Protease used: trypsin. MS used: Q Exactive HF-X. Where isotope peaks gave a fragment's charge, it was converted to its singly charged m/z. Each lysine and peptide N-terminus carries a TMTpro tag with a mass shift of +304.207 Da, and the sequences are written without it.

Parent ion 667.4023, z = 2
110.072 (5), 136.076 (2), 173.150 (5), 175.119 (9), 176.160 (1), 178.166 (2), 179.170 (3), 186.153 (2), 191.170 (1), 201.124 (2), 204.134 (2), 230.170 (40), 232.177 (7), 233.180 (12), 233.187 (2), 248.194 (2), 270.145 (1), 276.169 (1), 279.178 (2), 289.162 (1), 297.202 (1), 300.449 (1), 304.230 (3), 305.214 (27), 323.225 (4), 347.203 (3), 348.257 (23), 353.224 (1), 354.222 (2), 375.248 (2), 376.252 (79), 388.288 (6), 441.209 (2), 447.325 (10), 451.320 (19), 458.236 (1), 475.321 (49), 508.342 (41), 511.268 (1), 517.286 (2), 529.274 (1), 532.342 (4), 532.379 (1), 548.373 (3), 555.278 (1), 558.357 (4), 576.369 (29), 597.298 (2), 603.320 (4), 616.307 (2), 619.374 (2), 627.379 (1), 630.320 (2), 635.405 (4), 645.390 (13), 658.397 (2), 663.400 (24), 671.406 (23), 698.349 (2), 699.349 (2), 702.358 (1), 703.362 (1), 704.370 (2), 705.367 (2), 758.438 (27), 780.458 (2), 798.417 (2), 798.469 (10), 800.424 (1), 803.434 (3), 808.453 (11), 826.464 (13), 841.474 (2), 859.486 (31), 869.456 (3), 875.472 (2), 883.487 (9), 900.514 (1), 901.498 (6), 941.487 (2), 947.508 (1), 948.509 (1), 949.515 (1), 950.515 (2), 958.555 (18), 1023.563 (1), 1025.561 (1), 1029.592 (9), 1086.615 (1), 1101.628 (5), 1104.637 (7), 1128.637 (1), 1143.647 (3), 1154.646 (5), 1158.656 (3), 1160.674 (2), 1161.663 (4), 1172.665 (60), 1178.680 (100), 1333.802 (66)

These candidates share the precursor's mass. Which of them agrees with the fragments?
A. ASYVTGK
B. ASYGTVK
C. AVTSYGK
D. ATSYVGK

C: AVTSYGK. b and y ion matches: 6 for A, 4 for B, 12 for C and 6 for D.

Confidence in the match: 0.99
Annotated peaks: 376.252 b1; 1333.802 prec; 475.321 b2; 508.342 y2; 859.486 y5; 576.369 b3; 305.214 intact tag; 758.438 y4; 663.400 b4; 348.257 a1; 671.406 y3; 451.320 y1; 958.555 y6; 826.464 b5; 645.390 b4-H2O; 808.453 b5-H2O; 447.325 a2; 798.469 a5; 883.487 b6; 635.405 a4; 558.357 b3-H2O; 548.373 a3; 841.474 y5-H2O; 136.076 imm(Y); 201.124 internal VT; 658.397 prec-H2O(2+)